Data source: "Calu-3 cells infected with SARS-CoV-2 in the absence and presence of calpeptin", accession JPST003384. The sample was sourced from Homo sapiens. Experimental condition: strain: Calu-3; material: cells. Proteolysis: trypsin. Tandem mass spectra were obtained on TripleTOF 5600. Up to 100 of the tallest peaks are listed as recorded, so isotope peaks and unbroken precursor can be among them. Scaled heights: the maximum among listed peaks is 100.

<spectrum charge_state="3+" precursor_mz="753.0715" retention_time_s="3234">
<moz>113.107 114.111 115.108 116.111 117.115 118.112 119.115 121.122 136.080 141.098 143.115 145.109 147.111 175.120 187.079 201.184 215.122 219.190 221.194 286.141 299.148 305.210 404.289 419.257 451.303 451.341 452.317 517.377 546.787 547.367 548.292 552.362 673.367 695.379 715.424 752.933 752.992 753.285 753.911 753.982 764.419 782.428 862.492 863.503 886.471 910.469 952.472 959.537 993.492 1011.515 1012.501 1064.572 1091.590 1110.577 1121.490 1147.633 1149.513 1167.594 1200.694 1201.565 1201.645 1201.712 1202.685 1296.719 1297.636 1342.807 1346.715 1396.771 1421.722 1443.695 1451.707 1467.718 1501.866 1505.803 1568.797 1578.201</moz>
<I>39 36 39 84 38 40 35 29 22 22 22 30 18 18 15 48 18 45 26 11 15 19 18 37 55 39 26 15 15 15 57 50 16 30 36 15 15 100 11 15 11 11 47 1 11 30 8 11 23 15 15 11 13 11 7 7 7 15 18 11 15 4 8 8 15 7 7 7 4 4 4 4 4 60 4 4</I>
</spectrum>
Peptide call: [+304.2054]-NEFSQTVGEVFYTK[+304.2054] 99%
Modified residues: an iTRAQ 8-plex tag on the N-terminus and an iTRAQ 8-plex tag on K14 | Calculated mass: 2256.1888 Da | Share of listed intensity explained: 42% | Bonds covered: 10 of 13 | Source protein: Choline transporter-like protein 4 (SLC44A4, Q53GD3) | Organism: Homo sapiens | Neutral mass: 2256.193 Da | Order taken from the database: S4-Q5, E9-V10, T13-K14
Assigned peaks: y2 at 552.36, y3 at 715.42, y4 at 862.49, y7 at 1147.63, b1 at 419.26, b2 at 548.29, b3 at 695.38, b5 at 910.47, b6 at 1011.52, b7 at 1110.58, b8 at 1167.59, b6-H2O at 993.49, internal-VGE at 286.14, reporter ion at 113.11, reporter ion at 114.11, reporter ion at 115.11, reporter ion at 116.11, reporter ion at 117.12, reporter ion at 118.11, reporter ion at 119.12, reporter ion at 121.12, y4 M+1 at 863.50